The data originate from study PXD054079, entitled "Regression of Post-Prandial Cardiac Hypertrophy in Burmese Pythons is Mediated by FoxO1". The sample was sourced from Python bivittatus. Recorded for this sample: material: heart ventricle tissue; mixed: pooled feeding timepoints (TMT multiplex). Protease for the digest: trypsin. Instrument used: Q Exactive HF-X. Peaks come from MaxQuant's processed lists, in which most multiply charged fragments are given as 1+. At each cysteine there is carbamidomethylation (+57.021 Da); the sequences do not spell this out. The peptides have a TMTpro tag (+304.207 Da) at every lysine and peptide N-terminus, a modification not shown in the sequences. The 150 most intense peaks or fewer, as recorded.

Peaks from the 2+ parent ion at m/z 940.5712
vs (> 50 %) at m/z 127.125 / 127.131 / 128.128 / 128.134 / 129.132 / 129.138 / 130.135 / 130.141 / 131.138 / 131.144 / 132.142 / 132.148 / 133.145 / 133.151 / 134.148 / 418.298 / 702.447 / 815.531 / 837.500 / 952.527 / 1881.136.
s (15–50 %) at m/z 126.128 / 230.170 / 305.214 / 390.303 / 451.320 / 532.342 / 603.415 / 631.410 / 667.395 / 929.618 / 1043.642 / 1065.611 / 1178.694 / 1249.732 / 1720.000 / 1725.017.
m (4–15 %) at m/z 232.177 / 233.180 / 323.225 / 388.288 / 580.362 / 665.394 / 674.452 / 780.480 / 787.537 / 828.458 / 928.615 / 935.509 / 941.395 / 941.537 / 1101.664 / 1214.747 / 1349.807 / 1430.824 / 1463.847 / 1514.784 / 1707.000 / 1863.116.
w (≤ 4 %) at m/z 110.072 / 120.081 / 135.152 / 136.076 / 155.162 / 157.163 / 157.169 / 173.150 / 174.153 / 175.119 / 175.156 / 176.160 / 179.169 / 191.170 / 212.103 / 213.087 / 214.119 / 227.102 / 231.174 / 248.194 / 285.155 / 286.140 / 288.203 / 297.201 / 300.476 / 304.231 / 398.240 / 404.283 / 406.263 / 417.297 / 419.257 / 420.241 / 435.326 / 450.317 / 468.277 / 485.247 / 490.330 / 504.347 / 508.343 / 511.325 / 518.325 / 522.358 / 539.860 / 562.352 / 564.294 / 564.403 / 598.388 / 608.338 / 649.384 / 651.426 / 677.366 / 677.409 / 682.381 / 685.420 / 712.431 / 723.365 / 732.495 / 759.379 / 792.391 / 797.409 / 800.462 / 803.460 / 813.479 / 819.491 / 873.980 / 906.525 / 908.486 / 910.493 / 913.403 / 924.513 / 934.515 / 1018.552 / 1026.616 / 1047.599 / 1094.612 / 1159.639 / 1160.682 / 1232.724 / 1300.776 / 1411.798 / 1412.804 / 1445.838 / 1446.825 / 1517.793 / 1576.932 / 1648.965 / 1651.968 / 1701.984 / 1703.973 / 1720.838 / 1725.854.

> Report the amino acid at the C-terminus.
Lysine, symbol K.

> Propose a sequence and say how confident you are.
INVAILN[Deamidated]GLSEK 99%

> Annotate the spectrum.
126.128 -> reporter, 127.125 -> reporter, 127.131 -> reporter, 128.128 -> reporter, 128.134 -> reporter, 129.132 -> reporter, 129.138 -> reporter, 130.135 -> reporter, 130.141 -> reporter, 131.138 -> reporter, 131.144 -> reporter, 132.142 -> reporter, 132.148 -> reporter, 133.145 -> reporter, 133.151 -> reporter, 134.148 -> reporter, 135.152 -> reporter, 214.119 -> NV internal, 285.155 -> NVA internal, 286.140 -> LN[Deamidated]G internal, 305.214 -> tag ion, 390.303 -> a1, 398.240 -> NVAI internal, 418.298 -> b1, 451.320 -> y1, 504.347 -> a2, 532.342 -> b2, 562.352 -> y2-18, 580.362 -> y2, 603.415 -> a3, 631.410 -> b3, 649.384 -> y3-18, 667.395 -> y3, 674.452 -> a4, 685.420 -> b4-17, 702.447 -> b4, 780.480 -> y4, 787.537 -> a5, 815.531 -> b5, 819.491 -> y5-18, 837.500 -> y5, 928.615 -> b6, 934.515 -> y6-18, 935.509 -> y6-17, 952.527 -> y6, 1026.616 -> b7-17, 1043.642 -> b7, 1047.599 -> y7-18, 1065.611 -> y7, 1160.682 -> y8-18, 1178.694 -> y8, 1249.732 -> y9, 1300.776 -> b10

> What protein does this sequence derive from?
Ras GTPase-activating-like protein IQGAP1 isoform X1 (IQGAP1, A0A9F2WI77), residues 344 to 355.

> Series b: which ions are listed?
b1, b2, b3, b4, b5, b6, b7 and b10.

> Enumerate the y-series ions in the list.
y1, y2, y3, y4, y5, y6, y7, y8 and y9.

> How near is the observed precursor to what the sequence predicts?
By calculation the m/z is 940.5711, which means an error of +0.2 ppm.